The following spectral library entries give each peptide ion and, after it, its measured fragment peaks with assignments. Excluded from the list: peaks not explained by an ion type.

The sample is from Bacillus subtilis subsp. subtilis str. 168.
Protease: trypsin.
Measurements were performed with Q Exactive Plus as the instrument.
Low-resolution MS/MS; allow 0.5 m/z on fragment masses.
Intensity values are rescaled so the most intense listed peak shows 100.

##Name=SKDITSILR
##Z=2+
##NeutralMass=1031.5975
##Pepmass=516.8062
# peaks
- 175.18 3 = y1
- 198.17 4 = b2-H2O
- 216.18 14 = b2
- 313.21 8 = b3-H2O
- 331.16 15 = b3
- 401.26 4 = y3
- 426.33 4 = b4-H2O
- 444.31 12 = b4
- 473.24 10 = y8 2+
- 488.31 20 = y4
- 489.42 7 = y4 iso1
- 527.31 5 = b5-H2O
- 545.19 3 = b5
- 589.39 51 = y5
- 590.37 15 = y5 iso1
- 702.47 41 = y6
- 703.47 15 = y6 iso1
- 745.41 2 = b7
- 799.44 3 = y7-H2O
- 817.57 100 = y7
- 818.55 39 = y7 iso1
- 858.56 2 = b8
$$$$
Reliability: firm

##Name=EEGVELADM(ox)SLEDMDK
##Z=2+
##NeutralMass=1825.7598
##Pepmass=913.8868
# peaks
- 393.21 5 = y3
- 508.18 16 = y4
- 526.21 19 = b5-H2O
- 544.06 3 = b5
- 637.27 23 = y5
- 639.16 20 = b6-H2O
- 657.25 6 = b6
- 706.94 7 = y12 2+
- 710.39 13 = b7-H2O
- 728.32 6 = b7
- 750.42 12 = y6
- 784.87 6 = y14 2+
- 819.35 4 = y7-H2O
- 825.24 3 = b8-H2O
- 837.26 25 = y7
- 843.26 10 = b8
- 984.38 20 = y8
- 990.43 6 = b9
- 1059.35 3 = b10-H2O
- 1081.43 8 = y9-H2O
- 1099.41 64 = y9
- 1100.46 7 = y9 iso1
- 1152.46 7 = y10-H2O
- 1170.47 100 = y10
- 1171.56 4 = y10 iso1
- 1172.60 5 = b11-H2O
- 1190.41 4 = b11
- 1265.44 3 = y11-H2O
- 1283.48 54 = y11
- 1284.57 7 = y11 iso1
- 1319.35 12 = b12
- 1412.55 43 = y12
- 1434.60 9 = b13
- 1565.66 7 = b14
- 1680.62 8 = b15
$$$$
Reliability: firm

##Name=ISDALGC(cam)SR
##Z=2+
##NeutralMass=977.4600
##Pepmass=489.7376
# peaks
- 158.13 3 = y1-NH3
- 173.17 4 = a2
- 175.15 12 = y1
- 201.00 14 = b2
- 245.22 11 = y2-NH3
- 262.11 16 = y2
- 298.26 7 = b3-H2O
- 316.27 12 = b3
- 359.22 19 = a4
- 369.23 15 = b4-H2O
- 387.04 58 = b4
- 422.19 23 = y3
- 500.29 11 = b5
- 539.35 2 = b6-H2O
- 592.40 100 = y5
- 593.41 12 = y5 iso1
- 663.37 37 = y6
- 664.52 5 = y6 iso1
- 699.32 2 = b7-H2O
- 717.33 6 = b7
- 778.39 90 = y7
- 779.45 19 = y7 iso1
- 847.39 7 = y8-H2O
- 865.43 25 = y8
- 866.39 9 = y8 iso1
$$$$
Reliability: firm

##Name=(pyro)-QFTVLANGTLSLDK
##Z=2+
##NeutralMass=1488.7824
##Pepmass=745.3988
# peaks
- 259.03 2 = b2
- 262.10 11 = y2
- 341.97 7 = b3-H2O
- 360.01 8 = b3
- 375.31 10 = y3
- 431.18 7 = a4
- 441.08 21 = b4-H2O
- 444.26 3 = y4-H2O
- 459.09 60 = b4
- 462.35 44 = y4
- 565.81 7 = y11 2+
- 572.14 91 = b5
- 575.41 10 = y5
- 616.43 10 = y12 2+
- 625.16 3 = b6-H2O
- 643.32 67 = b6
- 676.55 5 = y6
- 715.49 10 = y7-H2O
- 757.29 3 = b7
- 814.55 5 = b8
- 829.51 7 = y8-H2O
- 830.52 9 = y8-NH3
- 847.48 74 = y8
- 900.55 15 = y9-H2O
- 901.48 16 = y9-NH3
- 915.32 8 = b9
- 918.61 100 = y9
- 1013.54 11 = y10-H2O
- 1014.64 17 = y10-NH3
- 1028.48 21 = b10
- 1031.55 89 = y10
- 1097.51 3 = b11-H2O
- 1325.81 4 = b13-H2O
$$$$
Reliability: firm

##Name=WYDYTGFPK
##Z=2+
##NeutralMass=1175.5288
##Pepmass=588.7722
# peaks
- 226.19 4 = y2-H2O
- 244.21 27 = y2
- 322.14 31 = a2
- 333.17 16 = b2-NH3
- 350.11 12 = b2
- 391.29 10 = y3
- 448.21 32 = y4
- 549.29 19 = y5
- 694.44 5 = y6-H2O
- 712.31 32 = y6
- 713.43 6 = y6 iso1
- 827.42 100 = y7
- 828.56 21 = y7 iso1
- 933.31 6 = b7
- 990.47 16 = y8
- 1030.50 4 = b8
$$$$
Reliability: firm